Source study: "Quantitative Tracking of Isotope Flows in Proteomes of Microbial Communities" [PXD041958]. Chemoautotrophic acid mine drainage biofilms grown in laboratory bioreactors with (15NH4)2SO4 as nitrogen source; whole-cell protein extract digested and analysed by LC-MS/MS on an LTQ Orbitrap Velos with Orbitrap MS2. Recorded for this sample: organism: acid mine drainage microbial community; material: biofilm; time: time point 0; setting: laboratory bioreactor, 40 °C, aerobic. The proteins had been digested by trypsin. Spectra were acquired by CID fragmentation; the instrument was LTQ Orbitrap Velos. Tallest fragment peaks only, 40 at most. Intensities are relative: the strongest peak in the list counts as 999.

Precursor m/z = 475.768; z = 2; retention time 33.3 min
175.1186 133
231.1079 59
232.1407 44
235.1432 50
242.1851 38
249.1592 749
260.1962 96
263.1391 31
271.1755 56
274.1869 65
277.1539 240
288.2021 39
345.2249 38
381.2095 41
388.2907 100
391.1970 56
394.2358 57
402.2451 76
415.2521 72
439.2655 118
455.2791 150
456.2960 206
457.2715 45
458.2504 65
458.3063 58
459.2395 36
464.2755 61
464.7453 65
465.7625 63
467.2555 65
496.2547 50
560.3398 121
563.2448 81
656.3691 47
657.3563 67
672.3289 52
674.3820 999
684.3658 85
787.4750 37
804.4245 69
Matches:
- YINGDLKK [0.95]
PTMs: none
Bond coverage: 5 of 7
Residues the ladder does not order: G4-D5, L6-K7
What each peak is:
- 674.3820: y6
- 249.1592: a2
- 277.1539: b2
- 560.3398: y5
- 388.2907: y3
- 563.2448: b5
- 804.4245: b7
- 657.3563: y6-NH3
- 467.2555: precursor-NH3^2+
- 394.2358: y7^2+
- 391.1970: b3
- 656.3691: y6-H2O
- 242.1851: int. LK